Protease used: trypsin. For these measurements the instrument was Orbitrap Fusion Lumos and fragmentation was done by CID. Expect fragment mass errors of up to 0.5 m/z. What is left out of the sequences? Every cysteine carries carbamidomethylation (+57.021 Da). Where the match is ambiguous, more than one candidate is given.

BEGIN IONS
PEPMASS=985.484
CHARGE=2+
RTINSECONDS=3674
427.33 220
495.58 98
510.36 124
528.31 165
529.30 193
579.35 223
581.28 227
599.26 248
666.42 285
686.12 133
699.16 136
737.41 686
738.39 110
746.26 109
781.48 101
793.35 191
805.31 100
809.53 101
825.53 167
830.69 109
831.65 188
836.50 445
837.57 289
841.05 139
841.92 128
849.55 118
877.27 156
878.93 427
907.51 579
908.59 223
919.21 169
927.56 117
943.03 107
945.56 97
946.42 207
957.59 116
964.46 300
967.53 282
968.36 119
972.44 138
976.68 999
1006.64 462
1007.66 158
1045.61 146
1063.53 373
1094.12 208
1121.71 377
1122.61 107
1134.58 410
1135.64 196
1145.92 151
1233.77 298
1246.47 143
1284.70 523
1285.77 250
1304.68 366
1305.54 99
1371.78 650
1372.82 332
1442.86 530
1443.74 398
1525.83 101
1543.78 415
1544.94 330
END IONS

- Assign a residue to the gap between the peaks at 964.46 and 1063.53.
  It works out to 99.07, which fits valine (V) (residue mass 99.07).

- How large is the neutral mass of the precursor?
  M = (m/z − 1.00728) × 2 = 1968.953 Da.

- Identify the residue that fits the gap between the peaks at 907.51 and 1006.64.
  The step is 99.13; valine (V) has residue mass 99.07 and matches it.

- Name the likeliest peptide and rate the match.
  1) AFAHTASYDVAVASWFAR	99%

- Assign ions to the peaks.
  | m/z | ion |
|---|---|
| 579.35 | y4 |
| 666.42 | y5 |
| 737.41 | y6 |
| 836.50 | y7 |
| 907.51 | y8 |
| 1006.64 | y9 |
| 1121.71 | y10 |
| 1284.70 | y11 |
| 1371.78 | y12 |
| 1442.86 | y13 |
| 1543.78 | y14 |
| 841.05 | y15++ |
| 427.33 | b4 |
| 528.31 | b5 |
| 599.26 | b6 |
| 849.55 | b8 |
| 964.46 | b9 |
| 1063.53 | b10 |
| 1134.58 | b11 |
| 1233.77 | b12 |
| 1304.68 | b13 |
| 1525.83 | y14-H2O |
| 510.36 | b5-H2O |
| 581.28 | b6-H2O |
| 946.42 | b9-H2O |
| 1045.61 | b10-H2O |
| 976.68 | precursor-H2O++ |
| 738.39 | y6 13C |
| 837.57 | y7 13C |
| 908.59 | y8 13C |
| 1007.66 | y9 13C |
| 1122.61 | y10 13C |
| 1135.64 | b11 13C |
| 1285.77 | y11 13C |
| 1305.54 | b13 13C |
| 1372.82 | y12 13C |
| 1443.74 | y13 13C |
| 1544.94 | y14 13C |

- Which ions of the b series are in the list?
  b4, b5, b6, b8, b9, b10, b11, b12 and b13.

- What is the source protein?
  Bifunctional purine biosynthesis protein PurH (purH, U1F9S8), residues 177 to 194.

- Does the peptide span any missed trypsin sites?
  Missed cleavages: none.

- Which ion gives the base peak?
  You are looking at precursor-H2O++ at m/z 976.68, which corresponds to the whole peptide after loss of water.